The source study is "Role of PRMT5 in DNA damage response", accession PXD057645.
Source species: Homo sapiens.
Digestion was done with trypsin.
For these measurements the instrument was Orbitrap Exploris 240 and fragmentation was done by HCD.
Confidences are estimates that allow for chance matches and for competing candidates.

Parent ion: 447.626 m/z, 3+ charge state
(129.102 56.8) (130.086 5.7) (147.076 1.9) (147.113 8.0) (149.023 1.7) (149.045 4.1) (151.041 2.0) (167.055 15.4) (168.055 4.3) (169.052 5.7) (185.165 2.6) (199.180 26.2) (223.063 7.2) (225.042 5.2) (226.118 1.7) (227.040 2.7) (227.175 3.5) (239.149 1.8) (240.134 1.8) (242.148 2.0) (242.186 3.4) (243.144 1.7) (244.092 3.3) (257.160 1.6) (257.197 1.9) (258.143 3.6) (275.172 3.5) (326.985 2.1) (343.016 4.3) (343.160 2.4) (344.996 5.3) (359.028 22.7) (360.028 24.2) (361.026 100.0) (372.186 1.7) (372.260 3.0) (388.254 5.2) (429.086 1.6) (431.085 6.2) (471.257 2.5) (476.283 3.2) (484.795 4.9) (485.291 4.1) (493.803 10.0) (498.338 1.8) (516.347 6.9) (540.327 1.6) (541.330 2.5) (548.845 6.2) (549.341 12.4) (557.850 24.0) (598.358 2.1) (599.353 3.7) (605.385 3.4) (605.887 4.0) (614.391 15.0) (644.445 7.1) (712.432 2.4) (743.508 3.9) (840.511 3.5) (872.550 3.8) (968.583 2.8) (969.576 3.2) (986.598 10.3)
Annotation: y1 (147.113) | y2 (275.172) | y3 (388.254) | y4 (516.347) | y5 (644.445) | y6 (743.508) | y6^2 (372.260) | y7 (872.550) | y8 (986.598) | y8^2 (493.803) | y9^2 (557.850) | y10^2 (614.391) | b2 (227.175) | b5 (598.358) | y1-H2O (129.102) | y1-NH3 (130.086) | y2-H2O (257.160) | y2-NH3 (258.143) | y4-H2O (498.338) | y8-H2O (968.583) | y8-NH3 (969.576) | y8-H2O^2 (484.795) | y8-NH3^2 (485.291) | y9-H2O^2 (548.845) | y9-NH3^2 (549.341) | y10-H2O^2 (605.385) | a2 (199.180) | int(NEV) (343.160) | int(KNE) (372.186) | int(KNEV) (471.257) | y10-H2O^2 isotope (605.887)
Interpretation: IIKNEVKKLQK
Est. probability: 0.99
Calculated mass: 1339.8551 Da
Backbone bonds with an ion: 10 of 10
Protein: Large ribosomal subunit protein eL14 (RPL14, P50914)
Protein positions: 122-132
Species: Homo sapiens
Observed mass: 1339.856 Da
Residues the ladder does not order: none